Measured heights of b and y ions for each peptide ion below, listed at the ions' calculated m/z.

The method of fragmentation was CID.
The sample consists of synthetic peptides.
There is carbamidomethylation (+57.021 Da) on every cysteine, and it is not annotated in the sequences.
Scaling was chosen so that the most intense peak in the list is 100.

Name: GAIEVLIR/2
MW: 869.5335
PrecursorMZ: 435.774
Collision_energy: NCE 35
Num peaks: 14
129.066 1 b2
175.119 16 y1
242.150 18 b3
288.203 51 y2
315.203 1 y5(2+)
371.745 100 y6(2+)
401.287 38 y3
407.263 1 y7(2+)
470.261 28 b5
500.355 39 y4
583.345 45 b6
629.398 64 y5
696.429 28 b7
742.482 11 y6

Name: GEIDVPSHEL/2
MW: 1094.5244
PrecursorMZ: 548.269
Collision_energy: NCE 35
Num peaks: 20
187.071 4 b2
261.145 4 y2
300.155 6 b3
341.182 1 y6(2+)
398.203 2 y3
415.182 5 b4
418.201 1 b8(2+)
455.237 18 y8(2+)
482.722 24 b9(2+)
485.235 3 y4
514.251 77 b5
519.759 7 y9(2+)
582.288 100 y5
611.304 1 b6
681.357 9 y6
698.336 1 b7
796.384 17 y7
835.394 4 b8
909.468 8 y8
964.437 4 b9

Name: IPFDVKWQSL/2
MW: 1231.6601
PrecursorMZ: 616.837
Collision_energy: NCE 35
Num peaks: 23
211.144 3 b2
219.134 3 y2
331.187 1 y5(2+)
347.193 1 y3
358.213 2 b3
438.235 1 y7(2+)
443.745 1 b7(2+)
473.239 5 b4
507.774 2 b8(2+)
511.769 3 y8(2+)
533.272 3 y4
551.290 14 b9(2+)
560.295 100 y9(2+)
572.308 6 b5
661.367 8 y5
700.403 2 b6
760.435 8 y6
875.462 11 y7
886.482 2 b7
1014.541 6 b8
1022.531 15 y8
1101.573 1 b9
1119.583 4 y9